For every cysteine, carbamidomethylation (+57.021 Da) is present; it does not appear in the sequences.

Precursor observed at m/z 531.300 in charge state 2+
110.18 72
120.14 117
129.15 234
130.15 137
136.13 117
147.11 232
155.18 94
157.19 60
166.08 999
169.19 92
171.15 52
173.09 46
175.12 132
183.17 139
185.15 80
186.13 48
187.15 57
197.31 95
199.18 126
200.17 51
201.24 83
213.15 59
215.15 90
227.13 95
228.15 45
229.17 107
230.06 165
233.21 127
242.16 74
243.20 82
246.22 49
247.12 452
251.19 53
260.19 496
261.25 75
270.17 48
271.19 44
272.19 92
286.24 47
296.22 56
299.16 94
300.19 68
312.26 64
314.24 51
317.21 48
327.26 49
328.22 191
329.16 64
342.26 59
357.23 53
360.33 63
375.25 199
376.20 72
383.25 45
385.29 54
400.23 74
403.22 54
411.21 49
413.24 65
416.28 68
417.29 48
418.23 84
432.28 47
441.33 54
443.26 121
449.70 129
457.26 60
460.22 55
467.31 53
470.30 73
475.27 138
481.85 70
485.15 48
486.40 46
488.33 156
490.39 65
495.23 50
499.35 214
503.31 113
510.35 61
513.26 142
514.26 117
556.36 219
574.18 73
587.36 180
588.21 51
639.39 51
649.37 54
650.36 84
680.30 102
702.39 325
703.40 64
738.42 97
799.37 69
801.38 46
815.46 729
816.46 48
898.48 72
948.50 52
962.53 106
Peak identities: 147.11 y1 +K; 260.19 y2 +I; 375.25 y3 +D; 488.33 y4 +I; 587.36 y5 +V; 702.39 y6 +D; 815.46 y7 +I; 962.53 y8 +M[Oxidation]; 247.12 b2 +VM[Oxidation]; 360.33 b3 +I; 475.27 b4 +D; 129.15 y1-H2O; 242.16 y2-H2O; 243.20 y2-NH3; 357.23 y3-H2O; 470.30 y4-H2O; 229.17 b2-H2O; 342.26 b3-H2O; 457.26 b4-H2O; 556.36 b5-H2O; 376.20 y3+i; 588.21 y5+i; 703.40 y6+i; 816.46 y7+i
Peptide candidates:
- VM[Oxidation]IDVIDIK	0.99
PTMs: oxidation on M2
Formula: C47H84N10O15S
Share of listed intensity explained: 38%
Cleavages seen: 8 of 8
Protein match: DNA-directed RNA polymerase (SPN3US_0034, G5DEC7)
Taxon: Salmonella phage
Precursor neutral mass: 1060.585 Da
Order not fixed by the main ion series: none

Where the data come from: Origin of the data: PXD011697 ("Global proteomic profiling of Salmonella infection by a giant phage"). Organism(s): Salmonella phage SPN3US. Conditions of this sample: material: cells; medium: M9CA medium with glucose. The enzyme used for digestion was trypsin. Recorded on Orbitrap Fusion Lumos. MS2 resolution: low (0.5 m/z tolerance).